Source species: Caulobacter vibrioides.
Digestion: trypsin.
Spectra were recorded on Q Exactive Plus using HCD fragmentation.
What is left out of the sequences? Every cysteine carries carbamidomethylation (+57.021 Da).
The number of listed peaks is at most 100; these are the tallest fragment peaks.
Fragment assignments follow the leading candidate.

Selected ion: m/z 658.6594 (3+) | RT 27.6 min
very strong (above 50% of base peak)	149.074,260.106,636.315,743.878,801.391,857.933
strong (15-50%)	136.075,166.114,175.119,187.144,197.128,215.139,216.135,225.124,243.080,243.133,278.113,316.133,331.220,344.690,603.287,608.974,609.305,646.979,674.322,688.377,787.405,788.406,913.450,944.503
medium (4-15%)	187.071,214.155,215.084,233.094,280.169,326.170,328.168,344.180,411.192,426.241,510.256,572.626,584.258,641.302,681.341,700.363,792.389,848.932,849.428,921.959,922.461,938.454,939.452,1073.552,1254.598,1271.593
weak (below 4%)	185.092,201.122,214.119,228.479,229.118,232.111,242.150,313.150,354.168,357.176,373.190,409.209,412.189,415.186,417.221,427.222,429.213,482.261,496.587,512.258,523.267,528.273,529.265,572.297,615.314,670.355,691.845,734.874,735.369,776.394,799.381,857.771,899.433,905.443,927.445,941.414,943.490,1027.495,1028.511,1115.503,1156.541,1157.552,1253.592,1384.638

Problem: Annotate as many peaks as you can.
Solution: 175.12 (y1), 331.22 (y2), 166.11 (y2^2), 280.17 (y4^2), 688.38 (y5), 344.69 (y5^2), 523.27 (y8^2), 636.32 (y10^2), 700.36 (y11^2), 743.88 (y12^2), 801.39 (y13^2), 857.93 (y14^2), 921.96 (y15^2), 260.11 (b2), 373.19 (b3), 1157.55 (y9-17), 1254.60 (y10-17), 691.85 (y11-17^2), 734.87 (y12-18^2), 735.37 (y12-17^2), 792.39 (y13-18^2), 848.93 (y14-18^2), 849.43 (y14-17^2), 913.45 (y15-17^2), 243.08 (b2-17), 232.11 (a2), 201.12 (internal ID-28), 214.16 (internal QI-28), 216.14 (internal SK), 229.12 (internal ID), 242.15 (internal QI), 357.18 (internal QID), 584.26 (internal PEELD), 922.46 (y15^2 13C)

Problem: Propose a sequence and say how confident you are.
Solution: MQIDSKPEELDEIDRR, near certain
Probable second peptide in the scan: ELEGVLAGEGQGR, 2+, precursor 657.84. Ions: 243.13 (b2), 417.22 (y4), 603.29 (y6), 674.32 (y7), 787.41 (y8), 943.49 (y10)